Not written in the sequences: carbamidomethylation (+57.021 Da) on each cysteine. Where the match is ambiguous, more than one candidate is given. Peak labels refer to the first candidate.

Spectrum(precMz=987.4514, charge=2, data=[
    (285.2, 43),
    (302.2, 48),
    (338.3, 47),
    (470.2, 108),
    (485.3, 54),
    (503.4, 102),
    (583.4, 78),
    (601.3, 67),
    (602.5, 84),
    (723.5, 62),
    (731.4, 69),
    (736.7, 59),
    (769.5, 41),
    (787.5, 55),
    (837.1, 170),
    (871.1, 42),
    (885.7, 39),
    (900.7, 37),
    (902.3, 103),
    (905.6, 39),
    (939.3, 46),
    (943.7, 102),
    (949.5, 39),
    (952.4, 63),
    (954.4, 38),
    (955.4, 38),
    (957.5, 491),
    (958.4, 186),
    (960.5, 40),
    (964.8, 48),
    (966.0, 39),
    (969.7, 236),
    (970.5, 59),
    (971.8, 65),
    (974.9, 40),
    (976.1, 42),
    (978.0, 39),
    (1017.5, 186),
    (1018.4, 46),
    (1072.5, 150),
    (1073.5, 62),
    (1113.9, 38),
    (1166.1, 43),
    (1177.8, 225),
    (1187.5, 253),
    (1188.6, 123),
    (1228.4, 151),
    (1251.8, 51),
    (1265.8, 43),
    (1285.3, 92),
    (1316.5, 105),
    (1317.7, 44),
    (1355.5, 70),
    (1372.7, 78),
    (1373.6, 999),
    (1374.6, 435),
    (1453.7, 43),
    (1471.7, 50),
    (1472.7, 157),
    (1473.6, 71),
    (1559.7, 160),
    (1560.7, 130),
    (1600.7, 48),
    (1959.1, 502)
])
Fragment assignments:
1373.6,y12
957.5,y8
1374.6,y12 iso1
1187.5,y10
1017.5,b9
958.4,y8 iso1
837.1,y15++
1559.7,y14
1472.7,y13
1072.5,y9
1560.7,y14 iso1
1188.6,y10 iso1
470.2,y8-H2O++
1316.5,y11
902.3,b8
503.4,y4
602.5,y5
1372.7,b12
583.4,b5-H2O
1473.6,y13 iso1
731.4,y6
601.3,b5
1073.5,y9 iso1
787.5,b7
485.3,y4-H2O
1471.7,b13
1600.7,b14
302.2,b2
1018.4,b9 iso1
1317.7,y11 iso1
1453.7,b13-H2O
769.5,b7-H2O
Proposed peptides:
- WDISVGEDDPEEVEQVK (99%)
PTMs: none; Formula: C85H128N20O34; Calculated mass: 1972.8902 Da; Cleavages seen: 12 of 16; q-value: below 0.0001; Precursor neutral mass: 1972.888 Da; Stretches of unproven order: W1-D2, P10-E11, Q15-K17

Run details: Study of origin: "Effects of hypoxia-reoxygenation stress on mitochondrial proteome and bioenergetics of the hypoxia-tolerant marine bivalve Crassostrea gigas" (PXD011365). The sample derives from Magallana gigas. Experimental condition: material: gill mitochondria; extract: phosphoprotein-enriched mitochondrial proteins. Proteolytic enzyme: trypsin. MS2 resolution: low (0.5 m/z tolerance).